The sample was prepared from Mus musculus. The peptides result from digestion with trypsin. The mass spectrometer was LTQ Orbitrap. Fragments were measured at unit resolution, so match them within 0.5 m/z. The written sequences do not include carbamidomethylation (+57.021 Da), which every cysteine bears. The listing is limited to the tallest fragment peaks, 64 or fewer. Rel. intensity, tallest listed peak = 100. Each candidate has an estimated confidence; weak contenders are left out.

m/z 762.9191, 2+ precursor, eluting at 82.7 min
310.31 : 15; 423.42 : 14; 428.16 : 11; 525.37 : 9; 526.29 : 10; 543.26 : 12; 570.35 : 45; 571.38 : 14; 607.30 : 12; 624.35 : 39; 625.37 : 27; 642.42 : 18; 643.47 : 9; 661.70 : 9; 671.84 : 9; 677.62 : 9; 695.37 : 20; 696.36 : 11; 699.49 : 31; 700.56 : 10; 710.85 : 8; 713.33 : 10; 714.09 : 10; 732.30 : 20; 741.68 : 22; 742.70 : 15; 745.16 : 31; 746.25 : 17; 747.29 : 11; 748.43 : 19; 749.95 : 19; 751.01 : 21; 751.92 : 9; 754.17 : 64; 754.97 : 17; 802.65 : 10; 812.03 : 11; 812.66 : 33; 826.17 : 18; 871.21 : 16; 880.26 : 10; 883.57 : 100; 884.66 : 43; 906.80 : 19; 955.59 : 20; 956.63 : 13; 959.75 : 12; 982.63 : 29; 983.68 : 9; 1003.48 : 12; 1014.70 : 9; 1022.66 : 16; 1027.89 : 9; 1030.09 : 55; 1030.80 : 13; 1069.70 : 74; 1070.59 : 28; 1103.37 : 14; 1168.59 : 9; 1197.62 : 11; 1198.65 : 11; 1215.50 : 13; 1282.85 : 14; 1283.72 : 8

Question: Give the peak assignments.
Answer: 310.31 y2 +ER(+6.02) | 423.42 y3 +L | 570.35 y4 +F | 699.49 y5 +E | 812.66 y6 +L | 883.57 y7 +A | 982.63 y8 +V | 1069.70 y9 +S | 1168.59 y10 +V | 1282.85 y11 +N | 543.26 b5 | 642.42 b6 +V | 713.33 b7 +A | 955.59 b9 +LE | 525.37 b5-H2O | 526.29 b5-NH3 | 624.35 b6-H2O | 695.37 b7-H2O | 754.17 p-H2O^2+ | 571.38 y4 iso1 | 643.47 b6 iso1 | 696.36 b7-H2O iso1 | 700.56 y5 iso1 | 884.66 y7 iso1 | 956.63 b9 iso1 | 983.68 y8 iso1 | 1070.59 y9 iso1 | 1283.72 y11 iso1

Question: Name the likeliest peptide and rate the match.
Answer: LENVSVALEFLER(+6.02) (prob. 0.99)